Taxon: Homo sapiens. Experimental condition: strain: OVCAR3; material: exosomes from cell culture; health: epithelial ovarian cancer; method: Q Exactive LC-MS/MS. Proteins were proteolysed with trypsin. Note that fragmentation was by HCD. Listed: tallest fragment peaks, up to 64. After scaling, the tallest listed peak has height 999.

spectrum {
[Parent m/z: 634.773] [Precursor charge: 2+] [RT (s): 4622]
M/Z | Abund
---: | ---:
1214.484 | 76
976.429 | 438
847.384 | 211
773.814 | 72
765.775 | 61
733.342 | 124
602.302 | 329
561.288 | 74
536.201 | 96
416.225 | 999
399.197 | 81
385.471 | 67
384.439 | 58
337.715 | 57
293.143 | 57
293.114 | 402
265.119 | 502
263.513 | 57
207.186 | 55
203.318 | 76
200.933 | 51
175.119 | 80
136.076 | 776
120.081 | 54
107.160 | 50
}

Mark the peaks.
* 175.12 = y1
* 416.23 = y4
* 602.30 = y5
* 733.34 = y6
* 847.38 = y7
* 976.43 = y8
* 293.11 = b2
* 536.20 = b4
* 399.20 = y4-17
* 293.14 = y5-17^2+
* 265.12 = a2
* 136.08 = Imm-Y

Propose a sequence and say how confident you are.
1) YEENMWPGSR (prob. 0.99)

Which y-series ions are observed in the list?
y1, y4, y5, y6, y7 and y8.